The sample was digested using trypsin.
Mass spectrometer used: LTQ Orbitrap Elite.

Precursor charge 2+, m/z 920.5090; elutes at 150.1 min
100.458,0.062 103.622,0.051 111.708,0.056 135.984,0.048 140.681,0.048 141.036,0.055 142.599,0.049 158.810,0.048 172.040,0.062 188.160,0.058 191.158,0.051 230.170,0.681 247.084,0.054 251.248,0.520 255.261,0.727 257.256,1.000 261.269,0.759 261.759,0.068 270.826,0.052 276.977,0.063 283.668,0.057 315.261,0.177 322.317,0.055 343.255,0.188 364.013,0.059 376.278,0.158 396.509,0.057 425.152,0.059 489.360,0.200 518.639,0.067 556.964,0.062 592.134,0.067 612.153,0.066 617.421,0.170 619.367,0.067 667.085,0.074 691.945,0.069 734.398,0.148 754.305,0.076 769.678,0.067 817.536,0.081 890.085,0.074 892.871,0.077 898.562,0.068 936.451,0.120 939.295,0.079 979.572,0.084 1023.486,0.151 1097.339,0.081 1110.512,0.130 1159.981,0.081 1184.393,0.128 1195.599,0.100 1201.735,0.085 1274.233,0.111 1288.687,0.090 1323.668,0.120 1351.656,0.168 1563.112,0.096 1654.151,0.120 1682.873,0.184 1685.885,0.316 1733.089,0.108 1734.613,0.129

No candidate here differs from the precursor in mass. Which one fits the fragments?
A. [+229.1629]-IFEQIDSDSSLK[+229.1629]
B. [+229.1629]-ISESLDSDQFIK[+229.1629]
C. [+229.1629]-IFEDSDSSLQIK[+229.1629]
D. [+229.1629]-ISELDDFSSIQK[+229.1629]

Choose C, [+229.1629]-IFEDSDSSLQIK[+229.1629]. The matched b and y ions number 5 for A, 4 for B, 11 for C and 3 for D.

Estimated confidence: 0.99
Peaks accounted for:
376.278,y_1
489.360,y_2
617.421,y_3
817.536,y_5
343.255,b_1
619.367,b_3
734.398,b_4
936.451,b_6
1023.486,b_7
1110.512,b_8
1351.656,b_10
315.261,a_1
1323.668,a_10
230.170,cleaved tag